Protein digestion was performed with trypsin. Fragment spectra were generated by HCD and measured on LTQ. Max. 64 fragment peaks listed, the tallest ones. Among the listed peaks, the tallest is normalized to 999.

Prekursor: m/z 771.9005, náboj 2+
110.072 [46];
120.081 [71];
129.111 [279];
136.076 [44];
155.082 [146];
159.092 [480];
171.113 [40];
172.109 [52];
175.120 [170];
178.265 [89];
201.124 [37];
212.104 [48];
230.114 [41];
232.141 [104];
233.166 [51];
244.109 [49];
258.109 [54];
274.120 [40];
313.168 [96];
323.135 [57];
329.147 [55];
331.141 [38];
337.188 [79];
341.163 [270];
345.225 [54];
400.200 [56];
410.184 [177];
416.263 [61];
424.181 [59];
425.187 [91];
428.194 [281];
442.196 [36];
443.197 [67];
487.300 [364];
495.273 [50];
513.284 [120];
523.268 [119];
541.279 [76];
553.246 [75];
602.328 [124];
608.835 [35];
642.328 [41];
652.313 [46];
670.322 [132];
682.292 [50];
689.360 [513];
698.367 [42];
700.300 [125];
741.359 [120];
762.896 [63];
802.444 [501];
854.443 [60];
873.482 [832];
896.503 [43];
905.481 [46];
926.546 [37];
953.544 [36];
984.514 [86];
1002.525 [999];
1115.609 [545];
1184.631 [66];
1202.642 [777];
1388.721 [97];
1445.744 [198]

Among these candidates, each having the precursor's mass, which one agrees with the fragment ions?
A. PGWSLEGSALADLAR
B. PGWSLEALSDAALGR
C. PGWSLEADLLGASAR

Option: B; peptide: PGWSLEALSDAALGR. Ion matches (b and y): 12 for A, 21 for B and 14 for C.

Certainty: 99%
Peak assignments:
155.082 → b2
159.092 → immonium W
171.113 → int(LG)
175.120 → y1
201.124 → int(SL)
232.141 → y2
244.109 → int(GW)
258.109 → int(DAA)
274.120 → int(WS)
313.168 → a3
331.141 → int(GWS)
341.163 → b3
345.225 → y3
400.200 → a4
410.184 → b4-H2O
416.263 → y4
428.194 → b4
487.300 → y5
513.284 → a5
523.268 → b5-H2O
541.279 → b5
602.328 → y6
642.328 → a6
652.313 → b6-H2O
670.322 → b6
689.360 → y7
741.359 → b7
762.896 → precursor-H2O^2+
802.444 → y8
854.443 → b8
873.482 → y9
984.514 → y10-H2O
1002.525 → y10
1115.609 → y11
1184.631 → y12-H2O
1202.642 → y12
1388.721 → y13
1445.744 → y14